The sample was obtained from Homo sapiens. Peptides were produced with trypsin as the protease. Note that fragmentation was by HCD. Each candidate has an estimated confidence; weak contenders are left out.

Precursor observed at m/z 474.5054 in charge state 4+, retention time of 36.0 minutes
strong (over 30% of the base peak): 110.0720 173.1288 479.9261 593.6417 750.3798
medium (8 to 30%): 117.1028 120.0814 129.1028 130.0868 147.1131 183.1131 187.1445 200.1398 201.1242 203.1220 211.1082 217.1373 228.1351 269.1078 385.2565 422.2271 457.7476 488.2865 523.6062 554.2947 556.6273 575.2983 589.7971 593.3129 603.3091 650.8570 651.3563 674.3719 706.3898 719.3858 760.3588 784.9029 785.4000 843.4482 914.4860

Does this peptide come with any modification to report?
Modifications to report: none.

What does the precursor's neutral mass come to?
Take the m/z, subtract 1.00728, multiply what remains by 4, and you get 1893.992 Da.

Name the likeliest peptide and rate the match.
VQVMHSSIVAHQNFGLK
Est. probability: 0.99

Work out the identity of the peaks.
110.0720 -> imm. H, 120.0814 -> imm. F, 129.1028 -> y1-H2O, 130.0868 -> y1-NH3, 147.1131 -> y1, 173.1288 -> int SI-CO, 183.1131 -> int SI-H2O, 200.1398 -> a2, 201.1242 -> int SI, 211.1082 -> b2-NH3, 228.1351 -> b2, 269.1078 -> int MH, 422.2271 -> y7++, 457.7476 -> y8++, 479.9261 -> y13+++, 523.6062 -> y14+++, 556.6273 -> y15+++, 650.8570 -> y12++, 651.3563 -> y12++ isotope, 706.3898 -> y6, 719.3858 -> y13++, 784.9029 -> y14++, 785.4000 -> y14++ isotope, 843.4482 -> y7, 914.4860 -> y8

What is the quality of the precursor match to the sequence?
Theoretical m/z 474.5044; mass error +2.2 ppm.

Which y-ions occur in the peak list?
y1, y6, y7, y8, y12, y13, y14 and y15.